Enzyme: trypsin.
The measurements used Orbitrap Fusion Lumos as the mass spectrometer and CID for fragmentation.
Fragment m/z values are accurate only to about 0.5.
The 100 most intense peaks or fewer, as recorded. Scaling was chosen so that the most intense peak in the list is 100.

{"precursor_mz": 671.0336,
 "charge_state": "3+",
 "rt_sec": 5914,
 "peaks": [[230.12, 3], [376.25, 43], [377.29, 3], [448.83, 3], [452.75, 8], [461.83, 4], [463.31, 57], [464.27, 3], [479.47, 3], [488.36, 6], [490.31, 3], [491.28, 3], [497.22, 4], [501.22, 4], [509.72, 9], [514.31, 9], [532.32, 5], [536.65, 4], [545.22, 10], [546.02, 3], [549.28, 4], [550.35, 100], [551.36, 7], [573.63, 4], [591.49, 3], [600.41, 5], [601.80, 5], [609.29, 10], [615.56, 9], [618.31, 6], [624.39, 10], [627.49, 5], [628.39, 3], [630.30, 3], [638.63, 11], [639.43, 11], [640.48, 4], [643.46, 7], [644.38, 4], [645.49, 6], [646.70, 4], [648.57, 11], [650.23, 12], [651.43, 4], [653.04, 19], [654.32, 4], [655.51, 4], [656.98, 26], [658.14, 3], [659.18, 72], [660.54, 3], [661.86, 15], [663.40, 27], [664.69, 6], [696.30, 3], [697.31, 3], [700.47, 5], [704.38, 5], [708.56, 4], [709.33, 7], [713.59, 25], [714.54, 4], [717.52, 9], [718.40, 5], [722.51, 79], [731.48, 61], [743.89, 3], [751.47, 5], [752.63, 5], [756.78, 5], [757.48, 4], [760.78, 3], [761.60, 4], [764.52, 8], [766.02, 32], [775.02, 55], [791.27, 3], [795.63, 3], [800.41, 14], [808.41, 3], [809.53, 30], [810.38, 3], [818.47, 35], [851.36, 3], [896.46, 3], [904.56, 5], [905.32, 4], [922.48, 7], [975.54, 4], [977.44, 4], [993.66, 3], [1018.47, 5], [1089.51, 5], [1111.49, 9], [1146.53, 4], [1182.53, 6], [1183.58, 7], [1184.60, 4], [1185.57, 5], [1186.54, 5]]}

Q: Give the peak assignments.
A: y1+ = 376.25, y1+ isotope = 377.29, y2+ = 463.31, y2+ isotope = 464.27, b8++ = 509.72, y3+ = 550.35, y3+ isotope = 551.36, b11-H2O++ = 615.56, b11++ = 624.39, y4+ = 663.40, b13-H2O++ = 722.51, b13++ = 731.48, y5+ = 764.52, b14-H2O++ = 766.02, b14++ = 775.02, b6+ = 791.27, b15-H2O++ = 809.53, b15++ = 818.47, y7-H2O+ = 904.56, y7+ = 922.48, y8+ = 993.66, b8+ = 1018.47, b9+ = 1089.51, b10+ = 1146.53

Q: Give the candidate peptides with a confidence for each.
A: FRQDLMNIAGTTLSSK[TMT6plex], almost certain

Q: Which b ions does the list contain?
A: b6, b8, b9, b10, b11, b13, b14 and b15.

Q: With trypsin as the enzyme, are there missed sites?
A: Missed cleavages: 1; C-terminal to R2.

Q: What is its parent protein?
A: T-complex protein 1 subunit beta (CCT2, P78371), residues 155 to 170.

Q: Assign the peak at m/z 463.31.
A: m/z 463.31 is due to y2+, that is, the last 2 residues (SK), charge 1+.